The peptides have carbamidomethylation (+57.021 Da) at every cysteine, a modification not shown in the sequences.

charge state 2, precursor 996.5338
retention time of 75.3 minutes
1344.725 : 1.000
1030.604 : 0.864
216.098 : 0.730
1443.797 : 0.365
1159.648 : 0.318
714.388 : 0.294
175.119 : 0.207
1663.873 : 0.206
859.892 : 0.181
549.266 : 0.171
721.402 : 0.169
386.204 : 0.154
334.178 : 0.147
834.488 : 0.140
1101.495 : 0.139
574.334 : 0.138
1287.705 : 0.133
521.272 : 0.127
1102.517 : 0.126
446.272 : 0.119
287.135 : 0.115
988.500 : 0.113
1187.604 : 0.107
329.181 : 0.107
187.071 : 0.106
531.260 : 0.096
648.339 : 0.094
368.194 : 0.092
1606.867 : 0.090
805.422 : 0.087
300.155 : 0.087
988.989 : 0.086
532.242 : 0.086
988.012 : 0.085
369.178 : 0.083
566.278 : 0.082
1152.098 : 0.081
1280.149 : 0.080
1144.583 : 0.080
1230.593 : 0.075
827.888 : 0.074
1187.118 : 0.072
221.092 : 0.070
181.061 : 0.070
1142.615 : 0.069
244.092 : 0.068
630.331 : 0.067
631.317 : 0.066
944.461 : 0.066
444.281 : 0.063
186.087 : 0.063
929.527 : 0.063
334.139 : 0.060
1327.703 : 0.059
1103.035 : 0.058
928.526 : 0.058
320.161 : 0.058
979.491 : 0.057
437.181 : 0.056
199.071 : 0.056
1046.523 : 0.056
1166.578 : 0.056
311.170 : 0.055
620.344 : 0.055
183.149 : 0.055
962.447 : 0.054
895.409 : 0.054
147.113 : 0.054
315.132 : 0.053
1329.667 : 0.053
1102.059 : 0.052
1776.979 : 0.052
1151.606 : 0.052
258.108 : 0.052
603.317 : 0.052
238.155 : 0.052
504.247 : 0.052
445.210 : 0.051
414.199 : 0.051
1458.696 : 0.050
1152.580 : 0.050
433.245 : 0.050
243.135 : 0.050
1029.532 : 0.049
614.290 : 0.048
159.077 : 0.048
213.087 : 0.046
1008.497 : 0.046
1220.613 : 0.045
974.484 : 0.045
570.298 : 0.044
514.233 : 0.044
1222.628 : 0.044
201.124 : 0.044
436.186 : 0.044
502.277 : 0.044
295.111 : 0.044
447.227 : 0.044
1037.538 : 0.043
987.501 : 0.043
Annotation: 175.119 is y1, 446.272 is y4, 574.334 is y5, 721.402 is y6, 834.488 is y7, 1030.604 is y9, 1159.648 is y10, 1287.705 is y11, 1344.725 is y12, 1443.797 is y13, 1606.867 is y14, 1663.873 is y15, 1776.979 is y16, 216.098 is b2, 329.181 is b3, 386.204 is b4, 549.266 is b5, 648.339 is b6, 962.447 is b9, 1142.615 is y10-NH3, 1327.703 is y12-NH3, 199.071 is b2-NH3, 311.170 is b3-H2O, 368.194 is b4-H2O, 369.178 is b4-NH3, 531.260 is b5-H2O, 532.242 is b5-NH3, 630.331 is b6-H2O, 521.272 is a5, 620.344 is a6, 988.012 is prec-NH3^2, 159.077 is internal-GT, 186.087 is internal-GQ, 221.092 is internal-GY, 258.108 is internal-QE, 287.135 is internal-QGT, 315.132 is internal-GQE, 320.161 is internal-GYV, 334.178 is internal-IGY, 414.199 is internal-VGQE, 433.245 is internal-IGYV
What it could be:
- SQIGYVGQEPVLFQGTIR | firm
PTMs: none; Chemical formula: C90H142N24O27; Backbone bonds with an ion: 13 of 17; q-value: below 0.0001; Order not shown by the fragments: S1-Q2, P10-V11, G15-I17

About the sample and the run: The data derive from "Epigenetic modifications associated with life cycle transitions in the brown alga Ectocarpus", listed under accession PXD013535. The analysed material came from Ectocarpus siliculosus. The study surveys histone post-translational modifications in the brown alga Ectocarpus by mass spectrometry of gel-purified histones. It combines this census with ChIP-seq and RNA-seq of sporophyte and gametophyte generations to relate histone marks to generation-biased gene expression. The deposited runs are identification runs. Experimental condition: strain: Ec32; material: histones from isolated nuclei; extract: acid-extracted histones, SDS-PAGE gel band, protease digest. The protein sample was treated with trypsin for digestion. Spectra were recorded on Q Exactive HF-X using HCD fragmentation.